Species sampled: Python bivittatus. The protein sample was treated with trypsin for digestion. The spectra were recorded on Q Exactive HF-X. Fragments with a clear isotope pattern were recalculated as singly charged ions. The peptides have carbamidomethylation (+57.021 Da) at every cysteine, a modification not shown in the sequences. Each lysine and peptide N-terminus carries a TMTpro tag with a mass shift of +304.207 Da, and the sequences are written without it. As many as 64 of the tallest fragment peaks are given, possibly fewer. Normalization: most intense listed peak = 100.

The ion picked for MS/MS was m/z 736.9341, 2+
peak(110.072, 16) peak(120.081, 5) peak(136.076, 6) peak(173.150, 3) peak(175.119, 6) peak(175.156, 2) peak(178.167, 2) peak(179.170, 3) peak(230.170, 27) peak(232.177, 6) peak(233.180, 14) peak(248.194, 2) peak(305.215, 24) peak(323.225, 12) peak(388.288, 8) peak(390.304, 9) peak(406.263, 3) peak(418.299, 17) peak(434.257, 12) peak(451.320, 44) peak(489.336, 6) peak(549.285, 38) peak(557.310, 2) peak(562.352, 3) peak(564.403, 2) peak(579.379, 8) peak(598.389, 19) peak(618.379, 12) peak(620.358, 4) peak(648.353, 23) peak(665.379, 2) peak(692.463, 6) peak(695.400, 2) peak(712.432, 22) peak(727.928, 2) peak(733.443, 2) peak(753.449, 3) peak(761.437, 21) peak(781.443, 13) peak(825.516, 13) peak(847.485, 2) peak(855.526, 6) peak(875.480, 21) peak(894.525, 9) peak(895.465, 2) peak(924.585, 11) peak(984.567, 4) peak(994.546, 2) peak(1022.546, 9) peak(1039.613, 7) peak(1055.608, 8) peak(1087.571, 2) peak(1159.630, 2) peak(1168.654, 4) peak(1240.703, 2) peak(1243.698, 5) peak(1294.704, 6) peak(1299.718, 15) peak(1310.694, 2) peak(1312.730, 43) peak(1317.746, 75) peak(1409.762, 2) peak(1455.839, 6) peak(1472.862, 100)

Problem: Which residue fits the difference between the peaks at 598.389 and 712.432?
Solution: The two peaks differ by 114.043; this matches asparagine (N), residue mass 114.043.

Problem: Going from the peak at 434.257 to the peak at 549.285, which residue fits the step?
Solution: The gap comes to 115.028. The residue that fits is aspartate (D), residue mass 115.027.

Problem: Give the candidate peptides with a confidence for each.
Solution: EDVLNFK
Certainty: near certain
Also possible: none

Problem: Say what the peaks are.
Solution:
1472.86	parent
451.32	y_1
549.29	b_2
305.22	whole tag
648.35	b_3
712.43	y_3
761.44	b_4
875.48	b_5
598.39	y_2
825.52	y_4
434.26	b_1
924.59	y_5
1022.55	b_6
1039.61	y_6
120.08	Imm-F
620.36	a_3
406.26	a_1
994.55	a_6
847.49	a_5
733.44	a_4
727.93	parent-H2O++
695.40	y_3-NH3

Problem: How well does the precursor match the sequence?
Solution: Expected m/z 736.9339; deviation +0.3 ppm.